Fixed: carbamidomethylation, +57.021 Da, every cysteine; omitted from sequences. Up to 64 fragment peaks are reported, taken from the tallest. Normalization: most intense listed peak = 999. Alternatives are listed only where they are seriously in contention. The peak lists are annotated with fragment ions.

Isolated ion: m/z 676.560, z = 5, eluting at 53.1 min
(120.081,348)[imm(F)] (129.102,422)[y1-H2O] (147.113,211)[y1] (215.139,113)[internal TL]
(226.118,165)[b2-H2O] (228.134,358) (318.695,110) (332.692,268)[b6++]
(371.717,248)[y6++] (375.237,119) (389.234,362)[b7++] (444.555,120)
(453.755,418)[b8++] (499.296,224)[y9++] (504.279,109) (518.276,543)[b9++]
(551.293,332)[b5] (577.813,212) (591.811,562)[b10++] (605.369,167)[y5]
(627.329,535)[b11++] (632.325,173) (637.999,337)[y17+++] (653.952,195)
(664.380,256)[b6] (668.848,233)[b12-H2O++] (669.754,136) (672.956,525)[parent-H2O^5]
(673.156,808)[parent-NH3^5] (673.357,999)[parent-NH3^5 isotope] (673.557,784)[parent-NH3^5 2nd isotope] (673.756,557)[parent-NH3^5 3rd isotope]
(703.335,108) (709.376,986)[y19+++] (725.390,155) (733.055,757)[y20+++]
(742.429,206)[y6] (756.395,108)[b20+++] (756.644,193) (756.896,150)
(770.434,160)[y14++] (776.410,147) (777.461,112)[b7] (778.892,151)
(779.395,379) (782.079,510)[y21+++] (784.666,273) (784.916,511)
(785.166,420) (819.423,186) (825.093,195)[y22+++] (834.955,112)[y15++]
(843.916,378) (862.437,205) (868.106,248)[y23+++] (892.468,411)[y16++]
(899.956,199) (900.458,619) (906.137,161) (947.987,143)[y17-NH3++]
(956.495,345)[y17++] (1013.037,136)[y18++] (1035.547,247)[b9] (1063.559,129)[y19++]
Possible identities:
- DKLGHILEEFATLQDEAEKVDAALHTMLLK [99%]
Share of listed intensity explained: 71%
Protein: N-alpha-acetyltransferase 35, NatC auxiliary subunit (NAA35, Q5VZE5)
Position in protein: 448-477
Protein's organism: Homo sapiens
Precursor neutral mass: 3377.764 Da
Residues the ladder does not order: D1-H5, A17-V20, A22-L24, T26-L29

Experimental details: Species sampled: Homo sapiens. The sample: clinical group: histologically normal; time: fetal; material: ovary; extract: basic reversed-phase peptide fractionation; method: basic reversed-phase fractionation, LTQ Orbitrap Velos; fraction: 01. The protease here was trypsin. How were the ions fragmented? By HCD.